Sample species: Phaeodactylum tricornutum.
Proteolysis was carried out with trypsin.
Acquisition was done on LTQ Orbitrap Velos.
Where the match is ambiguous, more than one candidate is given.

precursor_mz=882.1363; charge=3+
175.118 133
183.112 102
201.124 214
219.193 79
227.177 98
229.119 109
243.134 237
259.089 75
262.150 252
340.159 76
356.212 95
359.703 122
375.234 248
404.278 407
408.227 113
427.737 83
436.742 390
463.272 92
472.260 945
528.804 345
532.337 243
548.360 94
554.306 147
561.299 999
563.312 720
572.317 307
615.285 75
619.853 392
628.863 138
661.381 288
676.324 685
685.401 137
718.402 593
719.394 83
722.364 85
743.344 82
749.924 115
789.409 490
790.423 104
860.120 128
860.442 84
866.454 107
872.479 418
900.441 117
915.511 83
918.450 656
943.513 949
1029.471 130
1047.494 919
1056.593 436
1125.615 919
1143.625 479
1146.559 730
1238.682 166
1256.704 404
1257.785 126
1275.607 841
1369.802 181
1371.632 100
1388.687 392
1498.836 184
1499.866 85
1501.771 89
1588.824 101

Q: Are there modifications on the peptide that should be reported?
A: Yes. Modification entry: an iTRAQ 8-plex tag on the N-terminus.

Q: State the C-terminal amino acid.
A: Arginine, symbol R.

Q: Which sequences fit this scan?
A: [iTRAQ8plex]-VQEGPGALSLLEVEELDGELSR, 0.99

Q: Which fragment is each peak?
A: 175.118 [y1] | 262.150 [y2] | 375.234 [y3] | 561.299 [y5] | 676.324 [y6] | 789.409 [y7] | 918.450 [y8] | 1047.494 [y9] | 1146.559 [y10] | 1275.607 [y11] | 1388.687 [y12] | 1501.771 [y13] | 404.278 [b1] | 532.337 [b2] | 661.381 [b3] | 718.402 [b4] | 872.479 [b6] | 943.513 [b7] | 1056.593 [b8] | 1143.625 [b9] | 1256.704 [b10] | 1369.802 [b11] | 1498.836 [b12] | 900.441 [y8-H2O] | 1125.615 [b9-H2O] | 183.112 [internal LS-H2O] | 201.124 [internal LS] | 227.177 [internal LL] | 229.119 [internal EV] | 243.134 [internal LE]

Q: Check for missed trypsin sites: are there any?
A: The peptide contains none.

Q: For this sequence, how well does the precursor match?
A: The error is -1.5 ppm, given a calculated m/z of 882.1376.